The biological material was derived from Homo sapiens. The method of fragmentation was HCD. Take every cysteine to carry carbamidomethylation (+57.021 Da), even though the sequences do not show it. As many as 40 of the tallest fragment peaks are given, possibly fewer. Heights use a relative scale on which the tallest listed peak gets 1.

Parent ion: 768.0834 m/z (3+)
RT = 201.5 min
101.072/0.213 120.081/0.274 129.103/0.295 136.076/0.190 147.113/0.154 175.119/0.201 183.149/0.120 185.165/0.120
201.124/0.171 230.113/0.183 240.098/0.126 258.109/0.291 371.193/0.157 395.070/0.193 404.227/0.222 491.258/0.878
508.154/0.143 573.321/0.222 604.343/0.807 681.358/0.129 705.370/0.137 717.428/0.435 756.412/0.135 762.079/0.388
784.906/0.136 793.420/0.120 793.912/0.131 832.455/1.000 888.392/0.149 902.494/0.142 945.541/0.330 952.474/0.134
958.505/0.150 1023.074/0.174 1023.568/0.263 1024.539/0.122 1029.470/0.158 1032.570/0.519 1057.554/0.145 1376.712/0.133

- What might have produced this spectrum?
  QELQSLKVDTQSLDLLSSAAR
Est. probability: 99%
Alternatives: none in contention

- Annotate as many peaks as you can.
  832.455 y8, 491.258 y5, 604.343 y6, 1032.570 y10, 717.428 y7, 762.079 precursor-H2O+++, 945.541 y9, 258.109 b2, 1023.568 y19++ M+1, 404.227 y4, 101.072 a1, 175.119 y1, 230.113 a2, 1023.074 y19++, 201.124 int. SL, 371.193 b3, 902.494 y17++, 1376.712 y13, 681.358 b6-H2O, 240.098 b2-H2O, 1024.539 b9-NH3

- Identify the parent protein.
  Prominin-2 (PROM2, Q8N271), residues 583 to 603.

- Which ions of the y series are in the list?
  y1, y4, y5, y6, y7, y8, y9, y10, y13, y17 and y19.

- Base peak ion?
  Ion: y8. m/z: 832.455. Corresponds to the last 8 residues (DLLSSAAR), charge 1+.